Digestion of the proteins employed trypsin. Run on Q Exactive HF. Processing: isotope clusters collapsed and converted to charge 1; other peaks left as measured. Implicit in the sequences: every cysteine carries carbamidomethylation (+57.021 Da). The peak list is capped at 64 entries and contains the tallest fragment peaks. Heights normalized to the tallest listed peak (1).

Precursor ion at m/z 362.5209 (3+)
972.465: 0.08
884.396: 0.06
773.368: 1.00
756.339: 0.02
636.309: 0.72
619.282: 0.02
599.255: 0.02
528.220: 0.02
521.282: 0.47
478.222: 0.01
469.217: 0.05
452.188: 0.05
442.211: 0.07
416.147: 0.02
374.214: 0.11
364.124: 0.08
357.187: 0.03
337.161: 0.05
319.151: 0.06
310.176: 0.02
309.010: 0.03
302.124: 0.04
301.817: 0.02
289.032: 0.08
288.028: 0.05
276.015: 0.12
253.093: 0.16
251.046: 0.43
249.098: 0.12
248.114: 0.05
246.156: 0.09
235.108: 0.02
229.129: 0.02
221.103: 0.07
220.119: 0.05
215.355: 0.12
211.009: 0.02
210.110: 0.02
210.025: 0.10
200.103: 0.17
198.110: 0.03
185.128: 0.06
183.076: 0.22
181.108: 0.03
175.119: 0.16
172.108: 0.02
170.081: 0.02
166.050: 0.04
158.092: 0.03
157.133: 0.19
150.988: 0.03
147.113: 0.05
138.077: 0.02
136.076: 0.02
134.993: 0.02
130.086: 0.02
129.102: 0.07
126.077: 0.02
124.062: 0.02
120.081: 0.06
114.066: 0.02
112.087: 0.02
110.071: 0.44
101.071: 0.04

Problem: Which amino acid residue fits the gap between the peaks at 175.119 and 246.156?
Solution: The difference is 71.037, which corresponds to alanine (A), residue mass 71.037.

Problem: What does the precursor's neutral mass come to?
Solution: It is 1084.541 Da, since (m/z − 1.00728) × 3 gives that value.

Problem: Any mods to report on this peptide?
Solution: Nope.

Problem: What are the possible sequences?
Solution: IAQHDFQAR, probability 99%

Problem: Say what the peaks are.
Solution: 101.07 is Imm-Q; 110.07 is Imm-H; 112.09 is Imm-R-NH3; 120.08 is Imm-F; 157.13 is a2; 158.09 is y1-NH3; 172.11 is internal AQ-CO; 175.12 is y1; 185.13 is b2; 200.10 is internal AQ; 229.13 is y2-NH3; 246.16 is y2; 253.09 is internal HD; 337.16 is internal AQH; 357.19 is y3-NH3; 374.21 is y3; 442.21 is y7-H2O^2; 452.19 is internal AQHD; 478.22 is y8-NH3^2; 521.28 is y4; 528.22 is internal QHDF; 619.28 is y5-NH3; 636.31 is y5; 756.34 is y6-NH3; 773.37 is y6; 884.40 is y7-NH3; 972.47 is y8

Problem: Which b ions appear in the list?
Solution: b2.